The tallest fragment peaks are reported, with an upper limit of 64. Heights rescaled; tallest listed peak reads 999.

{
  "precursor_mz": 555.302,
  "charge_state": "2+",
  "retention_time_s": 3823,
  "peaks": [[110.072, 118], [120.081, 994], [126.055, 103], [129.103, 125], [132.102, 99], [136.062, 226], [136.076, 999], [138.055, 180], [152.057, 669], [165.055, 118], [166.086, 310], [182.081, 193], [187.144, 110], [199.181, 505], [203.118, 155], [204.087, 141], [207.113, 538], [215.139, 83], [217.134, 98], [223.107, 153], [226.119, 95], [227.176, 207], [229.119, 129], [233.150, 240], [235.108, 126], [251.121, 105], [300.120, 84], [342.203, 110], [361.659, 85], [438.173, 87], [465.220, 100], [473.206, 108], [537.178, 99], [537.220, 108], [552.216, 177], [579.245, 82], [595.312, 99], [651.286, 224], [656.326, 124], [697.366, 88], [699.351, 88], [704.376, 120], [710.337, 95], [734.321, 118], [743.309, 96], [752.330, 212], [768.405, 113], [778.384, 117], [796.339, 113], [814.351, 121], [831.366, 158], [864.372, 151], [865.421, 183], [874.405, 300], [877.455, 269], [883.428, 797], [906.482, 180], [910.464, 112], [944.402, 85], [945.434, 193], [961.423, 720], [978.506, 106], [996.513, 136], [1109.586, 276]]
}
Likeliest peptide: ILDAGGHNVTI (confident, 99%)
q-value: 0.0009
Protein: 26S proteasome non-ATPase regulatory subunit 1 (PSMD1, Q99460)
Location: 736-746
Observed mass: 1108.589 Da
Residues the ladder does not order: G5-N8
Peak assignments: [(110.07, "imm(H)"), (132.10, "y1"), (199.18, "a2"), (215.14, "y2-H2O"), (227.18, "b2"), (233.15, "y2"), (342.20, "b3"), (697.37, "y7"), (768.41, "y8"), (778.38, "b8"), (865.42, "y9-H2O"), (877.46, "b9"), (883.43, "y9"), (978.51, "b10"), (996.51, "y10")]

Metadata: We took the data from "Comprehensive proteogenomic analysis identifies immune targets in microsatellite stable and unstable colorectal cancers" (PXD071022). Taxonomy: Homo sapiens. Sample conditions: material: primary tumor tissue (rectum); clinical group: rectum adenocarcinoma; extract: HLA class I peptides (W6/32 immunoprecipitation). Take into account that no protease digestion was applied to these peptides. The instrument in this experiment was Orbitrap Ascend.